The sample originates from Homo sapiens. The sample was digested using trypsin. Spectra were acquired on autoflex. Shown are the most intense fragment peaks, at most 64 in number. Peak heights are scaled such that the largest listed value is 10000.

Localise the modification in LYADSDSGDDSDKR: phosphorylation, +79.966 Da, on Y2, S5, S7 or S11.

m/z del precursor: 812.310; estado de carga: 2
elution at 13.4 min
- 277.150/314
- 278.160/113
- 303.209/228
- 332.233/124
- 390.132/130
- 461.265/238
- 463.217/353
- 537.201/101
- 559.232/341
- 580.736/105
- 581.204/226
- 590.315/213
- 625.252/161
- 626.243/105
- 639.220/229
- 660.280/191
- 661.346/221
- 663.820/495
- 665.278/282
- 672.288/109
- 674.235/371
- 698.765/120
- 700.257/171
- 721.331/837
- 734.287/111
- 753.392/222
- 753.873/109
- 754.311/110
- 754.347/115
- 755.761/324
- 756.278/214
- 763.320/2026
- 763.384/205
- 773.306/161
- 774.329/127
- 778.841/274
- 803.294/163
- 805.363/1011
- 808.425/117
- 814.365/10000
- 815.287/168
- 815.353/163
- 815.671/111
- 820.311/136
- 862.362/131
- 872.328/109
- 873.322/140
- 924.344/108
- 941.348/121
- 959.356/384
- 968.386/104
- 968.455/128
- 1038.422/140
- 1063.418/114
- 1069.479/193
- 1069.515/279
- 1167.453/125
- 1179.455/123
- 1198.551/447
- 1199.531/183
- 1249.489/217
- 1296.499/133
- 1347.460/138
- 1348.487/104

S11 carries the modification: LYADSDSGDDS[+79.9663]DKR. The fragment evidence, y5 at 700.257, y6 at 815.287 and y7 at 872.328, agrees with S11 but not with S7. A modification at S11 accounts for b6 at 665.278, y5 at 700.257 and y8 at 959.356, whereas one at S5 does not. b4 at 463.217, y12++ at 674.235 and y8 at 959.356 can be matched with the modification on S11, but not with it on Y2.

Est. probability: 0.99
Explained peaks: 277.15: b2; 303.21: y2; 463.22: b4; 581.20: y10++; 625.25: y12-H3PO4++; 665.28: b6; 674.24: y12++; 700.26: y5; 734.29: b7-H2O; 755.76: y13++; 763.32: parent-H3PO4++; 774.33: y7-H3PO4; 803.29: parent-H2O++; 815.29: y6; 872.33: y7; 924.34: b9; 941.35: y8-H2O; 959.36: y8; 1063.42: y10-H3PO4; 1249.49: y12-H3PO4; 1347.46: y12